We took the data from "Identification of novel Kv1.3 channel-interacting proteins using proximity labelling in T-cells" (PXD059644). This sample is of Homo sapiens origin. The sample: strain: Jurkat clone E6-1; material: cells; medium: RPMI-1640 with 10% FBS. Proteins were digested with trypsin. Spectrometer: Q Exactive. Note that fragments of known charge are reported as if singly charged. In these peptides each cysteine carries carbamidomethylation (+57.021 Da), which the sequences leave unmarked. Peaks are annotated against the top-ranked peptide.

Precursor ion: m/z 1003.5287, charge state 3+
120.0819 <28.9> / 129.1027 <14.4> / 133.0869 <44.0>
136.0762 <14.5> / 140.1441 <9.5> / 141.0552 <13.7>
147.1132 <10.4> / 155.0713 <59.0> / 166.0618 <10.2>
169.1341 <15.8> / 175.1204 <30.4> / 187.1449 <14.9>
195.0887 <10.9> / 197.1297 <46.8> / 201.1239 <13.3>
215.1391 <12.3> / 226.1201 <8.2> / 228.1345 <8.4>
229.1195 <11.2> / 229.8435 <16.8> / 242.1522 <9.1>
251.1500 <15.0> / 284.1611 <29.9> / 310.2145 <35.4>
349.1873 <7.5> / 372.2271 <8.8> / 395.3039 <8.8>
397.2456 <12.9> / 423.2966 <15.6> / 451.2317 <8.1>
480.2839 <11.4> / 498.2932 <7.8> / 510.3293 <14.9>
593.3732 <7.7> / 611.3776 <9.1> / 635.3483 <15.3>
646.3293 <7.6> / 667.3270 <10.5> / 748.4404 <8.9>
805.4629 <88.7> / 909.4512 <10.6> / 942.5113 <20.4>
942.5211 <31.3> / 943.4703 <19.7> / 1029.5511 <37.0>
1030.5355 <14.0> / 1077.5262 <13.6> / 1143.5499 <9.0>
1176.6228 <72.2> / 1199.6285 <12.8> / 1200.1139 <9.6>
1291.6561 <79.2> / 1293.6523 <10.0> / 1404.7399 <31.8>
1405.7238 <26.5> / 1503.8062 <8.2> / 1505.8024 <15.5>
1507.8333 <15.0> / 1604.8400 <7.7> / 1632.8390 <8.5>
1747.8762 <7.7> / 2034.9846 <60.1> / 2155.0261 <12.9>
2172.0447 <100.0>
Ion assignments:
175.12: y(1) +R
451.23: y(3) +FE
226.12: y(3)^2+
635.35: y(5) +AL
748.44: y(6) +L
805.46: y(7) +G
942.51: y(8) +H
1029.55: y(9) +S
1176.62: y(10) +F
1291.66: y(11) +D
646.33: y(11)^2+
1404.74: y(12) +I
1503.81: y(13) +V
1632.84: y(14) +E
1747.88: y(15) +D
2034.98: y(18) +GTE
2172.04: y(19) +H
1199.63: y(21)^2+ +II
215.14: b(2) +IT
498.29: b(5) +SPV
611.38: b(6) +L
1505.80: b(14)
1604.84: b(15) +V
2155.03: y(19)-NH3
1077.53: y(19)-H2O^2+
197.13: b(2)-H2O
284.16: b(3)-H2O
480.28: b(5)-H2O
593.37: b(6)-H2O
187.14: a(2)
195.09: int. HG
201.12: int. EV-CO
229.12: int. EV
242.15: int. GLA
251.15: int. IH
310.21: int. PVL
397.25: int. SPVL
423.30: int. PVLI
120.08: immonium F
Interpretation: ITSPVLIIHGTEDEVIDFSHGLALFER
Chance of being right: 0.99
PTMs: none
Elemental formula: C137H214N34O42
Precursor mass error: -0.4 ppm
Share of listed intensity explained: 70%
Cleavages seen: 18 of 26
Source protein: Alpha/beta hydrolase domain-containing protein 17B (ABHD17B, Q5VST6)
Position in protein: 223-249
Residues whose order the peaks leave open: I1-T2, S3-V5, G10-E12, A23-L24, F25-E26